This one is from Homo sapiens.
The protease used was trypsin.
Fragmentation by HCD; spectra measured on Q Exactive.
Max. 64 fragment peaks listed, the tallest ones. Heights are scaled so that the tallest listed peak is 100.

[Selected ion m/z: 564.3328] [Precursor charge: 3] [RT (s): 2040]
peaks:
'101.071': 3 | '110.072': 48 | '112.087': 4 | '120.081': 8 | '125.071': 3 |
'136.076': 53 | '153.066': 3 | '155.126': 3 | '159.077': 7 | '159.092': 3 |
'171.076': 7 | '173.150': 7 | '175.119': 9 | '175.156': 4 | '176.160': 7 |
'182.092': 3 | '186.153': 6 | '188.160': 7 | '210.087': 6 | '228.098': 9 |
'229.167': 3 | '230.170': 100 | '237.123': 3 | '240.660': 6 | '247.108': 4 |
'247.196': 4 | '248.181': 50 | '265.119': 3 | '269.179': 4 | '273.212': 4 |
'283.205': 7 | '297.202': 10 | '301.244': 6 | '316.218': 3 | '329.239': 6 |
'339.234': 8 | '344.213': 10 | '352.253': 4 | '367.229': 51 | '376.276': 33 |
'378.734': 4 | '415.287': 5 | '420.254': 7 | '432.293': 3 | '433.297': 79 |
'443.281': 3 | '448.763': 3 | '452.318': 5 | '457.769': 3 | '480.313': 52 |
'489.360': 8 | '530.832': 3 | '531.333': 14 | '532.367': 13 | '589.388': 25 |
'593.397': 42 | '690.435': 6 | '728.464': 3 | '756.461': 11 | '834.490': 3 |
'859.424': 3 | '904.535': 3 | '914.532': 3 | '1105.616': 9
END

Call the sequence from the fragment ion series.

The precursor's neutral mass is 1689.977 Da, given m/z 564.3328 and charge 3+.

y series read C-terminus first; origin at water plus a proton (19.018):
y1 376.276: +357.258 = K(+229.16)
y2 433.297: +57.021 = G
y3 532.367: +99.070 = V
y4 589.388: +57.021 = G
y5 690.435: +101.047 = T
y7 834.490: +144.055 = maybe G + S; order not shown
From the last y ion to the whole peptide (MH+): 856.49 = an unassigned stretch

b ladder (N-terminus first), start = proton (1.007):
b1 367.229: +366.222 = H with the terminal +229.16
b2 480.313: +113.084 = L/I
b3 593.397: +113.084 = L/I
b4 756.461: +163.064 = Y
b6 914.532: +158.071 = maybe A + S, or G + T; order not shown

The complement of y 834.490 lies 101.04 from b 756.461: T
The complement of y 834.490 lies 57.03 from b 914.532: G
The complement of y 690.435 lies 87.02 from b 914.532: S

(tmt)-HILYTGSTGVGK(tmt), calculated mass 1689.982 Da, is the peptide that was matched. Note that the steps do not separate L from I.

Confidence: 99%
Peaks accounted for: y1+ +K(tmt) (376.28) | y2+ +G (433.30) | y3+ +V (532.37) | y4+ +G (589.39) | y5+ +T (690.44) | y7+ +GS (834.49) | b1+ +(tmt)-H (367.23) | b2+ +I (480.31) | b2++ (240.66) | b3+ +L (593.40) | b3++ (297.20) | b4+ +Y (756.46) | b4++ (378.73) | b6+ +TG (914.53) | b6++ (457.77) | y2-H2O+ (415.29) | b5-H2O++ (420.25) | b6-H2O++ (448.76) | a1+ (339.23) | a2+ (452.32) | a4+ (728.46) | internal TG (159.08) | internal YT-CO (237.12) | internal YT-H2O (247.11) | internal YT (265.12) | imm. H (110.07) | imm. Y (136.08) | whole tag (230.17)